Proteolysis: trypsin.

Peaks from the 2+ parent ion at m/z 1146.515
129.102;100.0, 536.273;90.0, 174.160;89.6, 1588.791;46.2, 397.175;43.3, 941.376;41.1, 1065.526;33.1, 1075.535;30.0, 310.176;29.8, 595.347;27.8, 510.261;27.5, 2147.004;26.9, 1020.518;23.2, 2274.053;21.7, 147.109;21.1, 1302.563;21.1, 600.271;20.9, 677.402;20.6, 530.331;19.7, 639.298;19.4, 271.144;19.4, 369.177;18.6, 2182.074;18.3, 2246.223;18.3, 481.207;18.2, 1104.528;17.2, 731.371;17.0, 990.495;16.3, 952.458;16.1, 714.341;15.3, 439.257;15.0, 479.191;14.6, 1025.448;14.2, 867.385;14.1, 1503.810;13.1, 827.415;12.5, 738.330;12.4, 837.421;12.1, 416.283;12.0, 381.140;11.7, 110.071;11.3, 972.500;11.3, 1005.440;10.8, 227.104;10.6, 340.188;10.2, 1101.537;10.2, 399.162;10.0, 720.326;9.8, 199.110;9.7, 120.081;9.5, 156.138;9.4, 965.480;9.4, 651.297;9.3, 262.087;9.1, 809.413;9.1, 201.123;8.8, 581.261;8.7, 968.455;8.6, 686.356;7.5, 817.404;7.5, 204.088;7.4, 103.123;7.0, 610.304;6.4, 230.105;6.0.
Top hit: EN[Ammonia-loss]GILELTHNYGTESDPEYK (confidence 70%)
Observed mass: 2291.015 Da
Marked peaks:
310.176 → y2
536.273 → y4
651.297 → y5
738.330 → y6
867.385 → y7
1025.448 → y9
1302.563 → y11
397.175 → b4
510.261 → b5
639.298 → b6
990.495 → b9
1104.528 → b10
129.102 → y1-H2O
720.326 → y6-H2O
369.177 → a4
110.071 → immonium H